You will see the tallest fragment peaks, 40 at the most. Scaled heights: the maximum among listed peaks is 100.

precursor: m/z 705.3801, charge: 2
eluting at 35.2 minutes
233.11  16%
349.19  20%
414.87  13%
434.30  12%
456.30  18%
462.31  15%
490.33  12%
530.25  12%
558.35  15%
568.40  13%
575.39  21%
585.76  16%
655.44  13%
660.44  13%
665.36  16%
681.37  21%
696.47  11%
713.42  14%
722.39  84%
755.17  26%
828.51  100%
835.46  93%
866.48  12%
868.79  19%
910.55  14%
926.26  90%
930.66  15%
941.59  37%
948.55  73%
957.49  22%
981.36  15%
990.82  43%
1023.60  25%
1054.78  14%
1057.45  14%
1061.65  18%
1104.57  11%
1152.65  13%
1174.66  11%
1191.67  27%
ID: YANLLLGTNFQR
Certainty: 90%
Molecular formula: C64H100N18O18
Monoisotopic mass: 1408.7463 Da
Precursor error: -0.5 ppm
Cleavages seen: 5 of 11
Order not fixed by the main ion series: Y1-N3, T8-R12
Identified fragments: y5 (665.36), y6 (722.39), y7 (835.46), y8 (948.55), y9 (1061.65), b3 (349.19), b4 (462.31), b5 (575.39), b5-17 (558.35), b8-18 (828.51), a4 (434.30), a6 (660.44), prec-18^2 (696.47)

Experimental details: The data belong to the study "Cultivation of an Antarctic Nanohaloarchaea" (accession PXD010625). Enzyme: trypsin. Measured on Orbitrap Fusion Lumos. Fragment masses are of low resolution, good to about 0.5 m/z.